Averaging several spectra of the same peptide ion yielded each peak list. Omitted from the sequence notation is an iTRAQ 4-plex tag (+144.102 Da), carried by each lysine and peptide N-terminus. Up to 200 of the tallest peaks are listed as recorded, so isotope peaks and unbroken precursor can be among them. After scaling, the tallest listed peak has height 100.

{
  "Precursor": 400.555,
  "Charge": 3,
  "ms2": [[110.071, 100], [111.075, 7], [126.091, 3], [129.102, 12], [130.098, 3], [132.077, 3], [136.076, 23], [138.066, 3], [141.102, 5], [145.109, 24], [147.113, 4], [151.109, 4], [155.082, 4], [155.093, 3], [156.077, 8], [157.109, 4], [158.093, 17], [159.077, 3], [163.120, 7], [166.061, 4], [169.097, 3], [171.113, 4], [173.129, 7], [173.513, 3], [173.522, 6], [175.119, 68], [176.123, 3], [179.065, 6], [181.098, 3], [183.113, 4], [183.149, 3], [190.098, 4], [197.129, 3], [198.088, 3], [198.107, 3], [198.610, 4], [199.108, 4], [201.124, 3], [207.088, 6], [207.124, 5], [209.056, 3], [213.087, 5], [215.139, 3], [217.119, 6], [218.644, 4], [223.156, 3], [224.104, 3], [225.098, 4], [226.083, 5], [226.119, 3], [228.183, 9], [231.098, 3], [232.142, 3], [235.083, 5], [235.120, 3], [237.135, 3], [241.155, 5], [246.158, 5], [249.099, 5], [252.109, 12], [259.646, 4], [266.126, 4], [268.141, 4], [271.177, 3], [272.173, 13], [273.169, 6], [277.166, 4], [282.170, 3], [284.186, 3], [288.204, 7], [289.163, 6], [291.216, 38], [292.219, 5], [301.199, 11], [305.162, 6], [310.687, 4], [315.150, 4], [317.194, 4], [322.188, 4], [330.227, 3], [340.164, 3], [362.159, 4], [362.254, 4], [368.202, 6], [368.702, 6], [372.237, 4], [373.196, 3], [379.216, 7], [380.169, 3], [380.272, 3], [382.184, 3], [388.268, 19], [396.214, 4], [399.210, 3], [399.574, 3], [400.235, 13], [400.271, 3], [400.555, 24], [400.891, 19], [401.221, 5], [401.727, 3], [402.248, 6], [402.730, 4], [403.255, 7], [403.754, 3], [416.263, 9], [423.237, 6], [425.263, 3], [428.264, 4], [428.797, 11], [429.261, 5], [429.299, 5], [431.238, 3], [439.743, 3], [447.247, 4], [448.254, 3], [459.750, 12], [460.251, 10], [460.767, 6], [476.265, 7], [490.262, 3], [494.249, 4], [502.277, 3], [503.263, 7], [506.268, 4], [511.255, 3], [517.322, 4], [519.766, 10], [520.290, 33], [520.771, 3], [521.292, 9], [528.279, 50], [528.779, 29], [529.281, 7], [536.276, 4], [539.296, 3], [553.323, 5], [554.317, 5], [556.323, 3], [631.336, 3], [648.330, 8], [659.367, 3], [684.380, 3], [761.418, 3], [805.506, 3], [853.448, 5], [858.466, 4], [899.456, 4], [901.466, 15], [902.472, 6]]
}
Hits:
1) HNQRPTFR: very high
Chemical formula: C49[13C]3H82N19[15N]O13 | Order taken from the database: Q3-R4
Fragment ions: imm. H (110.071), imm. H 13C (111.075), tag ion (145.109), y1-H2O+ (157.109), y1-NH3+ (158.093), y1+ (175.119), y1+ 13C (176.123), b2-NH3++ (190.098), b2++ (198.610), b1+ (282.170), y2-NH3+ (305.162), y2+ (322.188), b2+ (396.214), int. NQR (399.210), p+++ (400.555), p+++ 13C (400.891), p+++ 13C2 (401.221), y6++ (402.730), y3+ (423.237), b6++ (439.743), y7++ (459.750), y7++ 13C (460.251), y4-H2O+ (502.277), y4-NH3+ (503.263), y4+ (520.290), y4+ 13C (521.292), y5-NH3+ (659.367), y7-NH3+ (901.466), y7-NH3+ 13C (902.472)

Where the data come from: The sample under study is from Plasmodium falciparum. Fragmentation technique: HCD.